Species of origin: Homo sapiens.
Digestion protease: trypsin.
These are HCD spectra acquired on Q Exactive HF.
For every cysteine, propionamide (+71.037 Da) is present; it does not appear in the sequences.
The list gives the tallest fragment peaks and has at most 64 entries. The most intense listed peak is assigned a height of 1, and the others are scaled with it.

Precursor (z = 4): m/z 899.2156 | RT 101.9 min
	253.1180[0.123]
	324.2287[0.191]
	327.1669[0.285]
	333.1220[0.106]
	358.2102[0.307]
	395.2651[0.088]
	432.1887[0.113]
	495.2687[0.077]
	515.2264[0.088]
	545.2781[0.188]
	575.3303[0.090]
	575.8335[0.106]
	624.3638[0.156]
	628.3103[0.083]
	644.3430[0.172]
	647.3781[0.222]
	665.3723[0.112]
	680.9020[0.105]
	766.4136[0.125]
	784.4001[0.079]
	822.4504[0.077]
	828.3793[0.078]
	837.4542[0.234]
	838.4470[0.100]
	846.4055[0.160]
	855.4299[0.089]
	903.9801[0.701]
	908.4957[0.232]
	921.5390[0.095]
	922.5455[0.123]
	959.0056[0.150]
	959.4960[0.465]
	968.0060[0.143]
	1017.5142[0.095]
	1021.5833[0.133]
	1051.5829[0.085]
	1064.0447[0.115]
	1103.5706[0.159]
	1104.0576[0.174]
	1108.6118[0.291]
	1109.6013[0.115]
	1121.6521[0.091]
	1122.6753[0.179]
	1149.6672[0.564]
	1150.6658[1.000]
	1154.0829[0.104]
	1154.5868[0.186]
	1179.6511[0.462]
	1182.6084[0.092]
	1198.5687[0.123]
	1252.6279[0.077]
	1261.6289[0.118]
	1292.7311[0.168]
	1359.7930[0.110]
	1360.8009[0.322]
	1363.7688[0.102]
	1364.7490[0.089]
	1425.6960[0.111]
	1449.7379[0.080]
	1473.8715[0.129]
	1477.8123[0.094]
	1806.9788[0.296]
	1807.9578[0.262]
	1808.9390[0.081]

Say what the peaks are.
int(QPT) at 327.1669; b3 at 333.1220; y4 at 358.2102; b4 at 432.1887; y5 at 495.2687; int(PTMNA) at 515.2264; b5 at 545.2781; int(PTMNAI) at 628.3103; b6 at 644.3430; y7 at 665.3723; y8 at 766.4136; b8-18 at 828.3793; y9 at 837.4542; b8 at 846.4055; y19^2+ at 903.9801; y10 at 908.4957; y20-18^2+ at 959.0056; b9 at 959.4960; y20^2+ at 968.0060; y11 at 1021.5833; y23^2+ at 1103.5706; y12 at 1108.6118; y24^2+ at 1154.0829; y24^2+ 13C at 1154.5868; y13 at 1179.6511; y27-18^2+ at 1252.6279; y27^2+ at 1261.6289; y14 at 1292.7311; y15 at 1363.7688; y16 at 1477.8123; y19 at 1806.9788

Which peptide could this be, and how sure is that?
SACVLVSDILGSATGDVQPTMNAIASLAATGLHPGGK
Assignment confidence: almost certain, 99%
Alternatives: none in contention

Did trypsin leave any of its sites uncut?
The peptide contains none.

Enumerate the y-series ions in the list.
y4, y5, y7, y8, y9, y10, y11, y12, y13, y14, y15, y16, y19, y20, y23, y24 and y27.

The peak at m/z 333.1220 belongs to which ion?
The peak at m/z 333.1220 is assigned to b3, which represents the first 3 residues (SAC), charge 1+.

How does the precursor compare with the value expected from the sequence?
The deviation from the calculated m/z of 899.2130 is +2.9 ppm.